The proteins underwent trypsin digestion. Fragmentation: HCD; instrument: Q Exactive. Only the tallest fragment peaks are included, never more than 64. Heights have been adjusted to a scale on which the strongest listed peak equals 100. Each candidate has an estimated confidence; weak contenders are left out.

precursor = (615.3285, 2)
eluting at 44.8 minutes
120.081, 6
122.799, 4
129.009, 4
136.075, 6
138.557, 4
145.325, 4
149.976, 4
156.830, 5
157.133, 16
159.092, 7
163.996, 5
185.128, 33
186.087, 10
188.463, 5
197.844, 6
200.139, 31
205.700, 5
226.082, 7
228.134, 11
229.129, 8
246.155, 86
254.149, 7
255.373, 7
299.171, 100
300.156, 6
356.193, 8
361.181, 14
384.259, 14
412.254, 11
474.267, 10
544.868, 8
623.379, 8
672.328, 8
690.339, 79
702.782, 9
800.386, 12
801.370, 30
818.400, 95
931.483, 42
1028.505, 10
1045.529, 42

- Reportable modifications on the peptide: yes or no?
  No reportable modification.

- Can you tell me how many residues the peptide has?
  The peptide is 11 residues long.

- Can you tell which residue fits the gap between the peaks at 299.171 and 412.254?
  The difference is 113.083, which corresponds to leucine or isoleucine (L/I), residue mass 113.084.

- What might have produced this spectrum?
  * IANIQSELDAR (almost certain, 99%)

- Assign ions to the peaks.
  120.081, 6 unknown
122.799, 4 unknown
129.009, 4 unknown
136.075, 6 unknown
138.557, 4 unknown
145.325, 4 unknown
149.976, 4 unknown
156.830, 5 unknown
157.133, 16 a2
159.092, 7 unknown
163.996, 5 unknown
185.128, 33 b2
186.087, 10 internal AN
188.463, 5 unknown
197.844, 6 unknown
200.139, 31 internal NI-CO
205.700, 5 unknown
226.082, 7 unknown
228.134, 11 internal NI
229.129, 8 y2-NH3
246.155, 86 y2
254.149, 7 unknown
255.373, 7 unknown
299.171, 100 b3
300.156, 6 internal LDA
356.193, 8 internal NIQ
361.181, 14 y3
384.259, 14 a4
412.254, 11 b4
474.267, 10 y4
544.868, 8 unknown
623.379, 8 unknown
672.328, 8 y6-H2O
690.339, 79 y6
702.782, 9 unknown
800.386, 12 y7-H2O
801.370, 30 y7-NH3
818.400, 95 y7
931.483, 42 y8
1028.505, 10 y9-NH3
1045.529, 42 y9

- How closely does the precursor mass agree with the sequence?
  Using the theoretical m/z of 615.3279, one obtains an error of +1.0 ppm.

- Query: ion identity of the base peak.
  It is b3 at m/z 299.171: the first 3 residues (IAN), charge 1+.